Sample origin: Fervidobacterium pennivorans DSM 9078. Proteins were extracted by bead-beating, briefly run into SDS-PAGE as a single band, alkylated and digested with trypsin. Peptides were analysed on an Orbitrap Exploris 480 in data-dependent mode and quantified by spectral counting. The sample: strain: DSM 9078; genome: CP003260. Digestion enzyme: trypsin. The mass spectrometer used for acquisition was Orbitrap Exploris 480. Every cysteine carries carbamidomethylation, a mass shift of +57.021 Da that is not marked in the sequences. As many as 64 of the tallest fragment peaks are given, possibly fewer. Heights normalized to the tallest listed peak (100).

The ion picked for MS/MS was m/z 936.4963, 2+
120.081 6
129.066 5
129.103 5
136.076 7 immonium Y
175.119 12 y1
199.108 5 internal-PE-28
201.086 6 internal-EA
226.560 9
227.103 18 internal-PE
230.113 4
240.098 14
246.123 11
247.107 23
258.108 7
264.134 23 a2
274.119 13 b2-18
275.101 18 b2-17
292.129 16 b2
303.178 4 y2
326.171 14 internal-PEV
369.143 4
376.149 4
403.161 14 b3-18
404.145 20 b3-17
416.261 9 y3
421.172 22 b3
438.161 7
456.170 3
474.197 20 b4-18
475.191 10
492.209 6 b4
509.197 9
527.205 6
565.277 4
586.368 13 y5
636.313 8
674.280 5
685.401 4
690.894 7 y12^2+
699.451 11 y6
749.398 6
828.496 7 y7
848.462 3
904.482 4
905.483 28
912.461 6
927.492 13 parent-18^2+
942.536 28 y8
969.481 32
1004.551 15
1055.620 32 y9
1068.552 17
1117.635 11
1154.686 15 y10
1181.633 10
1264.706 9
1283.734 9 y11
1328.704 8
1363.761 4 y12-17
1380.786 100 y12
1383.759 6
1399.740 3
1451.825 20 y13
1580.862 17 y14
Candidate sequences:
#1 QYEAPEVINELGILQR, firm, 99%
Mods: none | Monoisotopic mass: 1870.9789 Da | Mass error: -0.4 ppm | Share of listed intensity explained: 62% | Cleavages seen: 13 of 15 | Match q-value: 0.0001 | From protein: Tetratricopeptide repeat protein (Ferpe_1788, H9UE98) | Protein positions: 277-292 | Neutral mass: 1870.978 Da
Likely also present: EQESAFLVGYIAAAM(+15.99)TR (2+), giving 258.108 b2; 565.277 y5; 636.313 y6; 749.398 y7; 912.461 y8; 969.481 y9; 1068.552 y10; 1181.633 y11; 1328.704 y12; 1399.740 y13